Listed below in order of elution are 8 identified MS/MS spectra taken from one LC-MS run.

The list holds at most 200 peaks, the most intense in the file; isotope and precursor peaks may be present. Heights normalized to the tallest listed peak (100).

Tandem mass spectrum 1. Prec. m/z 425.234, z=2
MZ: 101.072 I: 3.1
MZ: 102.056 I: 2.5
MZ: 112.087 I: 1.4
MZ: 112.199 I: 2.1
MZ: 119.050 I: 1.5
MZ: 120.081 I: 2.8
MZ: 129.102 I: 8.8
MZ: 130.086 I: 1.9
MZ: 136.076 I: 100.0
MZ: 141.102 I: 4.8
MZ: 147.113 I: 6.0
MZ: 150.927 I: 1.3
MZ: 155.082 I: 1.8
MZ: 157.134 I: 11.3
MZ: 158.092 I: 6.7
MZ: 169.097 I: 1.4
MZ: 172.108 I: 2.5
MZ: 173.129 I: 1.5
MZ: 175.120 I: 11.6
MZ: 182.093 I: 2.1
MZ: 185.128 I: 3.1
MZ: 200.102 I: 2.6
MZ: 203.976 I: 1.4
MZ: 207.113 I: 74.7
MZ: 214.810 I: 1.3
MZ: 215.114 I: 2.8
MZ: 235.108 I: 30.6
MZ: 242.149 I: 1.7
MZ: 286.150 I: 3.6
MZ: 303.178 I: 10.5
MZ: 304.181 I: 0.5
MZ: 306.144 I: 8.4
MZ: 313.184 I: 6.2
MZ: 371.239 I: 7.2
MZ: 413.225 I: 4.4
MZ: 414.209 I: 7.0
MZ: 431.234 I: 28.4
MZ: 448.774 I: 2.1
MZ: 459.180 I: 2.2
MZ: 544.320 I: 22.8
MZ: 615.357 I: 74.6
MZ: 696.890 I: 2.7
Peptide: AYAIQAGR (99%)
Observed mass: 848.453 Da
Peak annotations:
101.072,imm Q
112.087,imm R-17
136.076,imm Y
157.134,int. AI-28
158.092,y1-17
172.108,int. QA-28
175.120,y1
185.128,int. AI
200.102,int. QA
207.113,a2
215.114,y2-17
235.108,b2
242.149,int. IQ
286.150,y3-17
303.178,y3
304.181,y3 13C
306.144,b3
313.184,int. AIQ
413.225,y4-18
414.209,y4-17
431.234,y4
544.320,y5
615.357,y6

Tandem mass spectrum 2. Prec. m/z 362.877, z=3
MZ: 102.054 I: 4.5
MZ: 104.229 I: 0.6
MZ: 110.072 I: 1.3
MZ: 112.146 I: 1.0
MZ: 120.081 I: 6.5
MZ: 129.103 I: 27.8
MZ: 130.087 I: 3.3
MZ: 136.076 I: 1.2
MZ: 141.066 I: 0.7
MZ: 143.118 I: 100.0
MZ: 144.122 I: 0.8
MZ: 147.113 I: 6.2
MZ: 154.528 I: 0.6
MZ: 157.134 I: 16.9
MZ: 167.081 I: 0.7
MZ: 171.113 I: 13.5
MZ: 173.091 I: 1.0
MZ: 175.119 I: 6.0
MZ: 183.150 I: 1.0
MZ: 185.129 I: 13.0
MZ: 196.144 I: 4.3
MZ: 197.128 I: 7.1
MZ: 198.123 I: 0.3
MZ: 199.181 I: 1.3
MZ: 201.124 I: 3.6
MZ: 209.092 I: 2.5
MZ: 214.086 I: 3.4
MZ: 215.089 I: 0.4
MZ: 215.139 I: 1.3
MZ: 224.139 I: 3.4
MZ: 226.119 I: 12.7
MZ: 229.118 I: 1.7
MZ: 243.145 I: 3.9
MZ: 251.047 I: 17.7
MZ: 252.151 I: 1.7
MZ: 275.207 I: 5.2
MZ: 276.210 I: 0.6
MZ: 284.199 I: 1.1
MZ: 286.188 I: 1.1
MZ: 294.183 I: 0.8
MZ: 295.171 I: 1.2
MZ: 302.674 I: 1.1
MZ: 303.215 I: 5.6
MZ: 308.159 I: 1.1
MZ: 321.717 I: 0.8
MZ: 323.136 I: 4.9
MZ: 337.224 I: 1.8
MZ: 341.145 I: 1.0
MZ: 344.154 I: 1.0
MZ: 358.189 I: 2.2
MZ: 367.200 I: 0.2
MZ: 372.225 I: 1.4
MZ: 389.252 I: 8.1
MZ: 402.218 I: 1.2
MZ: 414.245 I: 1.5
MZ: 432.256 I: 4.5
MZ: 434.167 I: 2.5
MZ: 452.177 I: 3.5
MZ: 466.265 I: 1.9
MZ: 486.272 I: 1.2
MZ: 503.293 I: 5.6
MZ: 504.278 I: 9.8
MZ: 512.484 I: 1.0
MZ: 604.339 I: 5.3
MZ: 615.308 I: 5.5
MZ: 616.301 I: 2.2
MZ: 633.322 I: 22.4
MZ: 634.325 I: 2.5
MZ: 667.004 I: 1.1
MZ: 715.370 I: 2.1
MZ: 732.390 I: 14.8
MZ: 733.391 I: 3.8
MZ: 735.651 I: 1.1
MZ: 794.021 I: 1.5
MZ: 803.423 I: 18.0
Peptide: GIIAVEDNKK (99%)
Observed mass: 1085.609 Da
Peak annotations:
102.054,imm E
129.103,y1-18
130.087,y1-17
143.118,a2
144.122,a2 13C
147.113,y1
157.134,int. IA-28
171.113,b2
185.129,int. IA
201.124,int. VE-28
229.118,int. VE
243.145,int. NK
275.207,y2
276.210,y2 13C
284.199,b3
308.159,y5-18^2
337.224,b4-18
358.189,y6-17^2
372.225,y3-17
389.252,y3
402.218,y7^2
486.272,y4-18
504.278,y4
615.308,y5-18
616.301,y5-17
633.322,y5
634.325,y5 13C
715.370,y6-17
732.390,y6
733.391,y6 13C
803.423,y7

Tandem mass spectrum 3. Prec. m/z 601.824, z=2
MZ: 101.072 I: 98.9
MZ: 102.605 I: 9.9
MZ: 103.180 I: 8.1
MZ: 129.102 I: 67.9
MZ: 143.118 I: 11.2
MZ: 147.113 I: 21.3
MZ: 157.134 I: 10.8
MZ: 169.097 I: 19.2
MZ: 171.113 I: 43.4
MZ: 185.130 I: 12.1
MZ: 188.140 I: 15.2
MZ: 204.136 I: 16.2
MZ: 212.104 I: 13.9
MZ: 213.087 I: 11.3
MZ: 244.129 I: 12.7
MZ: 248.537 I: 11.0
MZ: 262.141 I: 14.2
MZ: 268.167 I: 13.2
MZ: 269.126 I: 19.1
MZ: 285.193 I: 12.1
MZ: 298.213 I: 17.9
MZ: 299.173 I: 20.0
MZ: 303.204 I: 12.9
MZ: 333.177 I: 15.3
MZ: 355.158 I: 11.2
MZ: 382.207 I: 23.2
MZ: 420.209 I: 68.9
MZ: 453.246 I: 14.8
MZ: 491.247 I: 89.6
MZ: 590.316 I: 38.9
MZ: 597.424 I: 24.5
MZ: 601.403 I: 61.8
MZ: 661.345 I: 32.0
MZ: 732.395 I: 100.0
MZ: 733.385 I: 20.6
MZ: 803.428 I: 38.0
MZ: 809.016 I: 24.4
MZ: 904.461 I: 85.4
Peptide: LGQTAAAVASADK (99%)
Observed mass: 1201.633 Da
Peak annotations:
101.072,imm Q
129.102,y1-18
143.118,a2
147.113,y1
171.113,b2
244.129,y2-18
262.141,y2
299.173,b3
333.177,y3
382.207,b4-18
420.209,y4
453.246,b5-18
491.247,y5
590.316,y6
661.345,y7
732.395,y8
803.428,y9

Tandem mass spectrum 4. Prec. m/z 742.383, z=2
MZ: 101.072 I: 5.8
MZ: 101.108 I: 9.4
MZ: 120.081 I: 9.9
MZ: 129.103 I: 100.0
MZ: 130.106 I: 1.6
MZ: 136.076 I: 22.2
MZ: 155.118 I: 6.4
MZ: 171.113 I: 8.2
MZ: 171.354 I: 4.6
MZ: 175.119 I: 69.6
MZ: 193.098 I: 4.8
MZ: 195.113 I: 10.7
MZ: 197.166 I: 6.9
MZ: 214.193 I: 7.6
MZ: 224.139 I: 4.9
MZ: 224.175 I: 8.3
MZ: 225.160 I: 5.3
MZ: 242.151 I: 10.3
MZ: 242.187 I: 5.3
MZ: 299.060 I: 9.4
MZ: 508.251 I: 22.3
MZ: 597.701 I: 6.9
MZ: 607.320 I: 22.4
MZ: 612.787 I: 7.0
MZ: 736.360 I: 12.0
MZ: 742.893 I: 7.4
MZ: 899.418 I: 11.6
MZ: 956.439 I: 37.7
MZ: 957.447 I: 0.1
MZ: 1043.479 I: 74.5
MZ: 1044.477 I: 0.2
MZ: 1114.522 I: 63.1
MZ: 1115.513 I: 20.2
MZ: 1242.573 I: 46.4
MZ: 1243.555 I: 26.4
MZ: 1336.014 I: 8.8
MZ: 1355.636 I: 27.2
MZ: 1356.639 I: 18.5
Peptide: KLQASGYEVAFDR (99%)
Observed mass: 1482.751 Da
Peak annotations:
101.072,imm Q
101.108,a1
120.081,imm F
136.076,imm Y
171.113,int. VA
175.119,y1
214.193,a2
224.175,b2-18
225.160,b2-17
242.151,int. LQ
242.187,b2
508.251,y4
607.320,y5
612.787,y11-18^2
736.360,y6
899.418,y7
956.439,y8
957.447,y8 13C
1043.479,y9
1044.477,y9 13C
1114.522,y10
1242.573,y11
1355.636,y12
1356.639,y12 13C

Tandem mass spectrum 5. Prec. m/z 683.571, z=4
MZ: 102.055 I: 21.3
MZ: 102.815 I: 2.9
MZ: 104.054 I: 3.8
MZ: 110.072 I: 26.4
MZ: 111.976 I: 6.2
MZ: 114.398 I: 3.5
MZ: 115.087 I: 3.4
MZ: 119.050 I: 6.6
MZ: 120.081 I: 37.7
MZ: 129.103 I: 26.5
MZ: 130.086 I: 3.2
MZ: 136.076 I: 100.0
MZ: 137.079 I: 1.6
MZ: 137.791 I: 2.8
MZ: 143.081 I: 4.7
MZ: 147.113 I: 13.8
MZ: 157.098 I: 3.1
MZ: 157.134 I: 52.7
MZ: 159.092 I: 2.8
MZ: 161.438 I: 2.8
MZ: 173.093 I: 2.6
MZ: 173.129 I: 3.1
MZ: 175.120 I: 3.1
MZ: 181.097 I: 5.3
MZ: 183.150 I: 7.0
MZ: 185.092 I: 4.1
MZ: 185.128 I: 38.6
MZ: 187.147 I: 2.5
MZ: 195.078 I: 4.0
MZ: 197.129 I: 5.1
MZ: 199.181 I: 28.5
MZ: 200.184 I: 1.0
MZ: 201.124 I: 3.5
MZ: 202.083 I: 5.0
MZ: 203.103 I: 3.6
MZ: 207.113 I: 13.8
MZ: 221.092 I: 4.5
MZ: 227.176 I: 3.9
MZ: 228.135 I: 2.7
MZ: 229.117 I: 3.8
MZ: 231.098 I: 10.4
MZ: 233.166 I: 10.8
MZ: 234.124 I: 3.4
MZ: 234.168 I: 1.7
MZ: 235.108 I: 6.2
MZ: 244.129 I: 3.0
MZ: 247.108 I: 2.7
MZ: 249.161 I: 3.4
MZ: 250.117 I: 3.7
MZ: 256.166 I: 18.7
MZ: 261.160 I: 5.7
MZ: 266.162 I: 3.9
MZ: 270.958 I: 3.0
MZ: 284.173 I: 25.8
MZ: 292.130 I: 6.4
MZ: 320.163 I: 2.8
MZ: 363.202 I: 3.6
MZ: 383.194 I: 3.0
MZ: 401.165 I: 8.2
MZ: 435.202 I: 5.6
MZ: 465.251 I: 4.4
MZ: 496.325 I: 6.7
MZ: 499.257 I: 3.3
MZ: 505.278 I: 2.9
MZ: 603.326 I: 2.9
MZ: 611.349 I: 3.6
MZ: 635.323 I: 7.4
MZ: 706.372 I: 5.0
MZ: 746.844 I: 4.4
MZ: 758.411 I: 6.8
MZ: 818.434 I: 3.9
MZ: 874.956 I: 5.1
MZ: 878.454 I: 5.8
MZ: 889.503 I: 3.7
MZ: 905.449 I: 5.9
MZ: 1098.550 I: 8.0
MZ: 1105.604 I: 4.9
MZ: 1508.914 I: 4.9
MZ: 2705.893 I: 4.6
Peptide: ALAAYGVAETEYSNEEQM(ox)FDLVHK (90%)
Observed mass: 2730.255 Da
Peak annotations:
102.055,imm E
104.054,imm M
110.072,imm H
115.087,int. AA-28
120.081,imm F
129.103,y1-18
130.086,y1-17
136.076,imm Y
137.079,imm Y 13C
143.081,int. AA
147.113,y1
157.098,int. GV
157.134,a2
185.128,b2
201.124,int. DL-28
202.083,int. SN
203.103,int. ET-28
207.113,int. AY-28
221.092,int. YG
228.135,int. GVA
229.117,int. DL
231.098,int. ET
235.108,int. AY
256.166,b3
266.162,y2-18
284.173,y2
292.130,int. AYG
320.163,int. YGV
496.325,y4
611.349,y5
746.844,y12^2
758.411,y6
905.449,y7

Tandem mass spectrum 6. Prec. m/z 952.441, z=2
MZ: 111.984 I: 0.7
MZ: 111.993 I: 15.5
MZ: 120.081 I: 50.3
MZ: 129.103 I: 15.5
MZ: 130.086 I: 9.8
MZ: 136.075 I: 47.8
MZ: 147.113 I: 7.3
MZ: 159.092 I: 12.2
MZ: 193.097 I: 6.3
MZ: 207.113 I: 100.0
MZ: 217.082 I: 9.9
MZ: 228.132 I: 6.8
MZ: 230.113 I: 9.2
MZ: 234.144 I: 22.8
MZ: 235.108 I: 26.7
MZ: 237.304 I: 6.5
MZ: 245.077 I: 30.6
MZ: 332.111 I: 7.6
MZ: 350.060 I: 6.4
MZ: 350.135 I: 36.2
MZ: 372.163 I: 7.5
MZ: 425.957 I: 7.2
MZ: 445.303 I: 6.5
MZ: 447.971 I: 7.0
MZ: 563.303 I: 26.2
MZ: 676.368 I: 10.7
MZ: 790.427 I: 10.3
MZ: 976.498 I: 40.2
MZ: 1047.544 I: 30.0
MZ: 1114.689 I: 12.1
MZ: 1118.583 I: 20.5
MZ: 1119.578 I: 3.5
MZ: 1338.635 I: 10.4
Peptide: SFDESGYAAWNLSELSK (99%)
Observed mass: 1902.867 Da
Peak annotations:
120.081,imm F
129.103,y1-18
130.086,y1-17
136.075,imm Y
147.113,y1
159.092,imm W
207.113,a2
217.082,int. ES
228.132,int. NL
234.144,y2
235.108,b2
245.077,int. DE
332.111,int. DES
350.135,b3
372.163,int. AWN
563.303,y5
790.427,y7
976.498,y8
1047.544,y9
1118.583,y10
1119.578,y10 13C

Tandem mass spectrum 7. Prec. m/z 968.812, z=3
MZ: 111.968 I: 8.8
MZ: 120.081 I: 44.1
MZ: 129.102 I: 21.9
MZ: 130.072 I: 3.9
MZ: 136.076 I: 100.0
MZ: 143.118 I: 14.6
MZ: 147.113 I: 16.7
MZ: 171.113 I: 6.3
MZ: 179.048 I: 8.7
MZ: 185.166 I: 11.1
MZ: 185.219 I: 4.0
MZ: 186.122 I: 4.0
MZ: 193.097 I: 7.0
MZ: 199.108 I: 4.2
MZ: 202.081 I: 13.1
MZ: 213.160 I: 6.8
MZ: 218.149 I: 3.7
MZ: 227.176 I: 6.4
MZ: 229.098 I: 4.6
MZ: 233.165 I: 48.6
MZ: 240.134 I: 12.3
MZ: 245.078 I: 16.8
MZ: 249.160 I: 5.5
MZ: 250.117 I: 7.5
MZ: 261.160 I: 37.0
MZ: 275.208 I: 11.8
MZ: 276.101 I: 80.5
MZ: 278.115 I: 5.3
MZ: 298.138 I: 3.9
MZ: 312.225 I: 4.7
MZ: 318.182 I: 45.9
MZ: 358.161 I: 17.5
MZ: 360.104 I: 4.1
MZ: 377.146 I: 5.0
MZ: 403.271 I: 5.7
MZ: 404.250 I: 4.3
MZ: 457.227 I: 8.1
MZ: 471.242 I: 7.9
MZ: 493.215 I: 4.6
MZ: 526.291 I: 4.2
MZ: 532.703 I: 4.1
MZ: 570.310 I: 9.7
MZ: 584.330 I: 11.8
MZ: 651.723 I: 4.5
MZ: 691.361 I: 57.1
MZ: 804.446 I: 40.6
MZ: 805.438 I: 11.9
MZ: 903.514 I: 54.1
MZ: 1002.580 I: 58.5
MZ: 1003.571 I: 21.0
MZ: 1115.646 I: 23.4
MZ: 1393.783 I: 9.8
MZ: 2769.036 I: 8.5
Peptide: LFGINSAETDEDGYNYIVVIGTEEKK (90%)
Observed mass: 2903.414 Da
Peak annotations:
120.081,imm F
129.102,y1-18
136.076,imm Y
143.118,int. GI-28
147.113,y1
171.113,int. GI
185.166,int. IV-28
202.081,int. NS
213.160,int. IV
233.165,a2
245.078,int. DE
250.117,int. YN-28
261.160,b2
275.208,y2
278.115,int. YN
312.225,int. IVV
318.182,b3
360.104,int. DED
404.250,y3
691.361,y6
804.446,y7
903.514,y8
1002.580,y9

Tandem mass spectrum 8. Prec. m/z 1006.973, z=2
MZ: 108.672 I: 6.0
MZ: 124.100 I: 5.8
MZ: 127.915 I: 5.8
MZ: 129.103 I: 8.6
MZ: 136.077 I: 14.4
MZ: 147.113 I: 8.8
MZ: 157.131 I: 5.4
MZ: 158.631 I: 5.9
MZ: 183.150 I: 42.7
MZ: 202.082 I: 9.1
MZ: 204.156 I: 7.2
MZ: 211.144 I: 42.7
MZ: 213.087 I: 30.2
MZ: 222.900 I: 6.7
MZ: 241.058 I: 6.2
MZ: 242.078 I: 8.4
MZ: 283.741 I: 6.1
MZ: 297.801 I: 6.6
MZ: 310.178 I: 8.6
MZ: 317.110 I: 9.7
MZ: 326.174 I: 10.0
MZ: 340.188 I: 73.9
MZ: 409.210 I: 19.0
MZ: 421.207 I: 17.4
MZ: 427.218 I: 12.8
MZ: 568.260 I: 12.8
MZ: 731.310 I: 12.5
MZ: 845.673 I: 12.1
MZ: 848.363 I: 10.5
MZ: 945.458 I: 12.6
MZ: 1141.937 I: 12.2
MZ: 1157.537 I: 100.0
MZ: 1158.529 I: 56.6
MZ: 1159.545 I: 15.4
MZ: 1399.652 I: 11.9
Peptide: DSGGSPLEIPDLTYEEYK (90%)
Observed mass: 2011.931 Da
Peak annotations:
129.103,y1-18
136.077,imm Y
147.113,y1
202.082,int. SGG
242.078,b3-18
310.178,y2
317.110,b4
326.174,int. IPD
340.188,int. PLE
421.207,y3-18
427.218,int. SPLE
568.260,y4
945.458,y7
1157.537,y9
1399.652,y11

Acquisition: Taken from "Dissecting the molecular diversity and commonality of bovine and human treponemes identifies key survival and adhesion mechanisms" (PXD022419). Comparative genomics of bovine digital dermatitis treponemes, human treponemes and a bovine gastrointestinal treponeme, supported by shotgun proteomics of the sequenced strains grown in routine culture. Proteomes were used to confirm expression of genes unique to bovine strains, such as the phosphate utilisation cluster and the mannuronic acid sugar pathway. Experimental condition: organism: Treponema pedis; material: cell pellet. Enzymatic digestion was performed using trypsin. The spectra were recorded on Q Exactive.